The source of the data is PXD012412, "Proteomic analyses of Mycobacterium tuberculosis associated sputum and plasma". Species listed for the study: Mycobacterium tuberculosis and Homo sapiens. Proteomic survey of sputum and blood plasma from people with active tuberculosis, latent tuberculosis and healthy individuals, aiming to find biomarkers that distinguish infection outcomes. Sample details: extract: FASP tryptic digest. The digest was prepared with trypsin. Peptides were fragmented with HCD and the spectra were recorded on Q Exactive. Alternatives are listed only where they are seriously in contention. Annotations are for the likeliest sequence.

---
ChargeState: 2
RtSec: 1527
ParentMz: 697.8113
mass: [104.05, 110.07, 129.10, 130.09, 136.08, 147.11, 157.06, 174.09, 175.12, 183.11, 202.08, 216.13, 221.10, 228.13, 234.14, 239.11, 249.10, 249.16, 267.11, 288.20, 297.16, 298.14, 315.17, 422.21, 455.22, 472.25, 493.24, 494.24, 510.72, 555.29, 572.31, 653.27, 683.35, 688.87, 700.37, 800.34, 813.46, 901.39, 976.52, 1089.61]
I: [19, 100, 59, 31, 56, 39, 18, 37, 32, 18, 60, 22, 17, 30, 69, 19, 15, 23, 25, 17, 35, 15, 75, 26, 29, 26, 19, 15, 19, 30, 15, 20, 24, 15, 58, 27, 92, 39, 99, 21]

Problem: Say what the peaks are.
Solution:
* 147.11 = y1 +K
* 234.14 = y2 +S
* 422.21 = y4 +GM
* 493.24 = y5 +A
* 653.27 = y6 +C(+57.02)
* 800.34 = y7 +F
* 901.39 = y8 +T
* 228.13 = b2 +LN
* 494.24 = b4 +EH
* 129.10 = y1-H2O
* 130.09 = y1-NH3
* 216.13 = y2-H2O
* 510.72 = y9-H2O 2+
* 104.05 = immonium M
* 110.07 = immonium H

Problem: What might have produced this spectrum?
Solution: LNEHTFC(+57.02)AGMSK
Probability correct: 0.99
Other contenders: none found

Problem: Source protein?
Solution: Haptoglobin (HP, P00738, Homo sapiens), residues 334 to 345.

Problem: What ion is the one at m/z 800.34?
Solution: It is y7 at m/z 800.34: the last 7 residues (FCAGMSK), charge 1+.

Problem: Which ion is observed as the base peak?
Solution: For m/z 110.07, the assignment is immonium H: the immonium ion of histidine.